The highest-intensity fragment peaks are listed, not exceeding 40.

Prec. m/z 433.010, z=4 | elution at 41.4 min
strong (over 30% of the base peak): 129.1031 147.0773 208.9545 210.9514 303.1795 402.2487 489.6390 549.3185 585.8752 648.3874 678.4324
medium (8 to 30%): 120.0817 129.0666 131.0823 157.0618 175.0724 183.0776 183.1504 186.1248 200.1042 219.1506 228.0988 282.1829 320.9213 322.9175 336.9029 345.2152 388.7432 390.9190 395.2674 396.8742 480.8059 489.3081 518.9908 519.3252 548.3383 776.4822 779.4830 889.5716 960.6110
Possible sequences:
* SSAQGKPLALKVFVAGR: near certain
Modifications: none | Molecular formula: C78H133N23O21 | Monoisotopic mass: 1728.0046 Da | Intensity explained: 65% | Bond coverage: 10 of 16 | From protein: Ran GTPase-activating protein 1 (RANGAP1, P46060) | Position in protein: 173-189 | Organism: Homo sapiens | Measured neutral mass: 1728.011 Da
Peaks accounted for: 549.3185 -> y5 | 648.3874 -> y6 | 585.8752 -> y11++ | 147.0773 -> a2 | 402.2487 -> y4 | 303.1795 -> y3 | 678.4324 -> y13++ | 175.0724 -> b2 | 120.0817 -> immonium F | 776.4822 -> y7 | 129.0666 -> internal-AG | 519.3252 -> y15+++ 13C | 282.1829 -> internal-PLA | 186.1248 -> internal-GK | 480.8059 -> y9++ | 518.9908 -> y15+++ | 200.1042 -> internal-AQ | 228.0988 -> b3-H2O | 157.0618 -> b2-H2O | 395.2674 -> internal-PLAL | 388.7432 -> y7++ | 390.9190 -> y11+++ | 960.6110 -> y9 | 889.5716 -> y8

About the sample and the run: The sample under study is from Homo sapiens. Peptides were generated by digestion with trypsin. The method of fragmentation was HCD.